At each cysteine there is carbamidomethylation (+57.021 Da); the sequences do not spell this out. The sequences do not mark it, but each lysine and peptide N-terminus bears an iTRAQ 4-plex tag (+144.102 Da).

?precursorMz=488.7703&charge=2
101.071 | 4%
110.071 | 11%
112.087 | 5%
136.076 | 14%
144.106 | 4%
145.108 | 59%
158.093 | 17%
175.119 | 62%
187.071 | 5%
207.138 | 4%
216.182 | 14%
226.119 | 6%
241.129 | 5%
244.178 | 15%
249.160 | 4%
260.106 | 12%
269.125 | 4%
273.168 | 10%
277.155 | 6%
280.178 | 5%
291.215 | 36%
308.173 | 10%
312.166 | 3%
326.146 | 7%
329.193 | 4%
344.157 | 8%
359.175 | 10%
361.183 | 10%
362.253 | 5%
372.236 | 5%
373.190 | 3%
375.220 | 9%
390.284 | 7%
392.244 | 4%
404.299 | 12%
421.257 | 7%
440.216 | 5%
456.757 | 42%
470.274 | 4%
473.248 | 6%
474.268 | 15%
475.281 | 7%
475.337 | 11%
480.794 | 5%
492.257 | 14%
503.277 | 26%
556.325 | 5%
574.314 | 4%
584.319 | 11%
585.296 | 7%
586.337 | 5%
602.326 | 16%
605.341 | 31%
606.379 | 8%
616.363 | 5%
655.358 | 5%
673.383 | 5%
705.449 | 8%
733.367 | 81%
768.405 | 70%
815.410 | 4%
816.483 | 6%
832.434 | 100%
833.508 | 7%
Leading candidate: VMQLGER
Est. probability: 99%
PTMs: only the fixed ones | Intensity explained: 41% | Bond coverage: 6 of 6 | Protein: Maestro heat-like repeat-containing protein family member 2B (Mroh2b, Q7M6Y6) | Species: Mus musculus | Residues the ladder does not order: none
Annotated peaks: 101.07 is immonium Q | 112.09 is immonium R-NH3 | 145.11 is cleaved tag | 158.09 is y1-NH3 | 175.12 is y1 | 216.18 is a1 | 244.18 is b1 | 344.16 is y3-NH3 | 361.18 is y3 | 373.19 is internal-MQL | 375.22 is b2 | 474.27 is y4 | 475.28 is a3 | 503.28 is b3 | 584.32 is y5-H2O | 585.30 is y5-NH3 | 602.33 is y5 | 616.36 is b4 | 673.38 is b5 | 733.37 is y6

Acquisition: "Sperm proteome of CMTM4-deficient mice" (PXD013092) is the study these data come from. Species of origin: Mus musculus. The sample: material: sperm; itraq mix: Cmtm4 knockout and wild type. Proteolysis: trypsin. The instrument in this experiment was Q Exactive.